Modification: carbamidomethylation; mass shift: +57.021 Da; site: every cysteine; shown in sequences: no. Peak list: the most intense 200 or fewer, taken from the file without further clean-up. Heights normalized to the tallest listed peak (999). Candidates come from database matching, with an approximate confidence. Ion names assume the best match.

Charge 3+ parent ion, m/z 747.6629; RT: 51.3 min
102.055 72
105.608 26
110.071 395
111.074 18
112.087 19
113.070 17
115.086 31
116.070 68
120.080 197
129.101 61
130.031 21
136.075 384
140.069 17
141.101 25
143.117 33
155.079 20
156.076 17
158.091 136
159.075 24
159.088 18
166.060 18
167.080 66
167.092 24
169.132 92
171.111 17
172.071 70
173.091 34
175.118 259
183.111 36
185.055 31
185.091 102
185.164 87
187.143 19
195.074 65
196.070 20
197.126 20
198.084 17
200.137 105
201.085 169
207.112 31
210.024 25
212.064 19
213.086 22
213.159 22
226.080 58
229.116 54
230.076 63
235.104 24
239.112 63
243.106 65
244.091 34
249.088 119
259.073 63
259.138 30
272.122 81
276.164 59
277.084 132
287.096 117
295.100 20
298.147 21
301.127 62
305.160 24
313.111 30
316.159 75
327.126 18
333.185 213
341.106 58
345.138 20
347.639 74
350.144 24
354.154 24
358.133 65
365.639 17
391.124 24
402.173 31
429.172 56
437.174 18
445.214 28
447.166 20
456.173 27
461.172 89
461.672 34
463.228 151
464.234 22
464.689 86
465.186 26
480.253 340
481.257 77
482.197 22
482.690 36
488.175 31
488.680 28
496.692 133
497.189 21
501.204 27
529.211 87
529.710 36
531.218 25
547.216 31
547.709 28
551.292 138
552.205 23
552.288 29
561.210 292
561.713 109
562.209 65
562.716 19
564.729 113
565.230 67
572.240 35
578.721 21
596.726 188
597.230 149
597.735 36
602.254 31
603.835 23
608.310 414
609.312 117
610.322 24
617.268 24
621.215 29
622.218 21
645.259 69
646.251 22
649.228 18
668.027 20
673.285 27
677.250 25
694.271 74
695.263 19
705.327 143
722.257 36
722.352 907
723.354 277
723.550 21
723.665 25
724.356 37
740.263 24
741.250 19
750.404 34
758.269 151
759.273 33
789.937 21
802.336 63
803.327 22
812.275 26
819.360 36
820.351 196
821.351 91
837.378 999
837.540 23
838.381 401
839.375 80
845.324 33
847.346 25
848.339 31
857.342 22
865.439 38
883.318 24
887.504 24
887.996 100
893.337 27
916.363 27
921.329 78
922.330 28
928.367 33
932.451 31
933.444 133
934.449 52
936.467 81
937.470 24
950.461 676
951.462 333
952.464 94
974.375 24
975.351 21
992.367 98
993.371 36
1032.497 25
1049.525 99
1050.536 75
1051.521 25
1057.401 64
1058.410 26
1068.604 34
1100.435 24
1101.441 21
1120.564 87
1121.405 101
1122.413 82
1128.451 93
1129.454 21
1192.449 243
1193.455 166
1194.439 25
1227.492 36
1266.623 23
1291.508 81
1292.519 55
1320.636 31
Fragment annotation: y8 (837.378) | y7 (722.352) | y9 (950.461) | y6 (608.310) | y8 M+1 (838.381) | imm(H) (110.071) | imm(Y) (136.075) | y4 (480.253) | y9 M+1 (951.462) | b9++ (561.210) | y7 M+1 (723.354) | y1 (175.118) | b10 (1192.449) | y3 (333.185) | imm(F) (120.080) | y8-NH3 (820.351) | b10++ (596.726) | int AE (201.085) | b10 M+1 (1193.455) | b6 (758.269) | y4-NH3 (463.228) | b10++ M+1 (597.230) | y7-NH3 (705.327) | y5 (551.292) | y1-NH3 (158.091) | y9-NH3 (933.444) | b8++ (496.692) | b2 (277.084) | a2 (249.088) | int DNG (287.096) | y6 M+1 (609.312) | b9++ M+1 (561.713) | b9 (1121.405) | y10 (1049.525) | b8 (992.367) | y9 M+2 (952.464) | b10-CH4SO (1128.451) | y8-NH3 M+1 (821.351) | b7++ (461.172) | y11 (1120.564) | int VI-CO (185.164) | b9 M+1 (1122.413) | b11 (1291.508) | int AEA (272.122) | b7 (921.329) | y4 M+1 (481.257) | y3-NH3 (316.159) | y10 M+1 (1050.536) | b6-CH4SO (694.271) | imm(E) (102.055) | int NG (172.071) | int NGA (243.106) | int DNGA (358.133) | int DN (230.076) | b2-H2O (259.073) | int TH (239.112) | int HY (301.127) | y2 (276.164) | int EN-H2O (226.080) | b11 M+1 (1292.519) | int ID (229.116) | y9-NH3 M+1 (934.449) | y7 M+2 (724.356) | b8 M+1 (993.371) | y8-H2O (819.360) | b10++ M+2 (597.735) | int EN (244.091) | b7++ M+1 (461.672) | int AE-CO (173.091) | int AV-CO (143.117) | b8-CH4SO (928.367) | b6 M+1 (759.273) | int YA-CO (207.112) | y13 (1320.636) | b8-NH3++ (488.175) | y9-H2O (932.451) | int THY (402.173) | y2-NH3 (259.138) | b5 (621.215) | b7 M+1 (922.330) | b8-NH3++ M+1 (488.680) | a7 (893.337) | int HYAE (501.204) | int ETHY (531.218) | y10-NH3 (1032.497) | b3 (391.124) | y6 M+2 (610.322) | int YA (235.104) | int GT (159.075) | b6-H2O (740.263) | b9-H2O++ (552.205) | y4-NH3 M+1 (464.234) | b2-CH4SO (213.086) | int VI (213.159) | int NETH (482.197) | b8-NH3 (975.351) | b5 M+1 (622.218) | b8++ M+1 (497.189) | b10-CH4SO M+1 (1129.454) | int NET (345.138) | b6-NH3 (741.250) | imm(R-NH3) (112.087) | b3-CH4SO (327.126) | imm(H) M+1 (111.074) | int AV (171.111)
Leading candidate: M[Oxidation]ENETHYAEAVIDNGAFGTR, 99%
Molecular formula: C94H141N27O35S
Calculated mass: 2239.9804 Da
Backbone bonds with an ion: 17 of 19
Protein: Polyribonucleotide nucleotidyltransferase (pnp, Q8CJQ6)
Location: 1-20
Species: Streptomyces coelicolor

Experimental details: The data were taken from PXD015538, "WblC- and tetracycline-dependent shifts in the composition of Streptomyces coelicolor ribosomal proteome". The sample was taken from Streptomyces coelicolor A3(2). Conditions of this sample: strain: A3(2); material: 70S ribosome fraction; genotype: wild type; treatment: untreated. Proteins were digested with trypsin. Data were collected with HCD fragmentation on Q Exactive.